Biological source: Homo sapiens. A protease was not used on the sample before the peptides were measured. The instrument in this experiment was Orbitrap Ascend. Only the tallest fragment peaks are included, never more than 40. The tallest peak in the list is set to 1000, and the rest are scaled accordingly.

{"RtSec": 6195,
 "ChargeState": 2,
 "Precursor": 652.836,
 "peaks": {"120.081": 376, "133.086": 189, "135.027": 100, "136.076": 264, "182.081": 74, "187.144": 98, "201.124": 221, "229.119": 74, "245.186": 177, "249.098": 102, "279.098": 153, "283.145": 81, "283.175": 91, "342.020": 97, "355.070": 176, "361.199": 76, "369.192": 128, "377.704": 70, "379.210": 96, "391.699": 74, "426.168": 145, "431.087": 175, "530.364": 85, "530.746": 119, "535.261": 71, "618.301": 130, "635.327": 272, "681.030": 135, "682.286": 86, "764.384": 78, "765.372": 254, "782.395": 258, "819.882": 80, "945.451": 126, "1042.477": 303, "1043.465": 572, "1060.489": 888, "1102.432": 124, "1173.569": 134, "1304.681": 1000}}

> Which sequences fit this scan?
{"QHIQQFYDLL": "99%"}

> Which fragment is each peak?
immonium F at 120.081; immonium Y at 136.076; int(DL-CO) at 201.124; int(DL) at 229.119; y2 at 245.186; b2-NH3 at 249.098; int(YD) at 279.098; b3-H2O at 361.199; b3 at 379.210; b6²⁺ at 391.699; int(FYD) at 426.168; b8²⁺ at 530.746; b5-NH3 at 618.301; b5 at 635.327; b6-H2O at 764.384; b6-NH3 at 765.372; b6 at 782.395; b7 at 945.451; b8-H2O at 1042.477; b8-NH3 at 1043.465; b8 at 1060.489; b9 at 1173.569

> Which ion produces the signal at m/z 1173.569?
The peak at m/z 1173.569 belongs to b9, i.e. the first 9 residues (QHIQQFYDL), charge 1+.

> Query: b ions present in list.
b3, b5, b6, b7, b8 and b9.

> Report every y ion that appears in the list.
y2.